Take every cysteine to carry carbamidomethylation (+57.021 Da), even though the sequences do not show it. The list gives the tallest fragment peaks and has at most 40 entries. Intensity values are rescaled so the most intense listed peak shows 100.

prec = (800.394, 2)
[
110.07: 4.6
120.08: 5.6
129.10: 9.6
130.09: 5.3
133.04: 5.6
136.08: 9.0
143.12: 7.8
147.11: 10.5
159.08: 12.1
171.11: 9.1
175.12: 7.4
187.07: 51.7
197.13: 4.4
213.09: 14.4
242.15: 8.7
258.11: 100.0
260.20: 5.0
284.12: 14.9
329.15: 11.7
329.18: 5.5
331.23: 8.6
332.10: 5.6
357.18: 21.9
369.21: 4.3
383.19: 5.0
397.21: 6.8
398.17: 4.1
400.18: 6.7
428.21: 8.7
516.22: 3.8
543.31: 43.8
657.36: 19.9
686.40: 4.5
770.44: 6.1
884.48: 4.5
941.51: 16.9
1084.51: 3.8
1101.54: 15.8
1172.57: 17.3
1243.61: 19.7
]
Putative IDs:
- DAAVAACGNINPDALK (0.99)
Calculated mass: 1598.7723 Da
Cleavages seen: 13 of 15
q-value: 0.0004
Residues whose order the peaks leave open: D1-A2, P12-D13
Fragment assignments: 129.10 (y1-H2O) | 130.09 (y1-NH3) | 133.04 (immonium C(cam)) | 143.12 (internal-AV-CO) | 147.11 (y1) | 159.08 (a2) | 171.11 (internal-AV) | 187.07 (b2) | 213.09 (internal-PD) | 242.15 (internal-AAV) | 258.11 (b3) | 260.20 (y2) | 284.12 (internal-PDA) | 329.18 (a4) | 331.23 (y3) | 332.10 (internal-CGN) | 357.18 (b4) | 397.21 (internal-PDAL) | 398.17 (internal-NPDA) | 428.21 (b5) | 543.31 (y5) | 657.36 (y6) | 770.44 (y7) | 884.48 (y8) | 941.51 (y9) | 1084.51 (y10-NH3) | 1101.54 (y10) | 1172.57 (y11) | 1243.61 (y12)

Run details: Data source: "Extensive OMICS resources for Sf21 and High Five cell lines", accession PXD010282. Species in the dataset: Spodoptera frugiperda and Trichoplusia ni. Proteins were proteolysed with trypsin. The peak lists were processed by MaxQuant, which moves fragments of known charge to their 1+ m/z.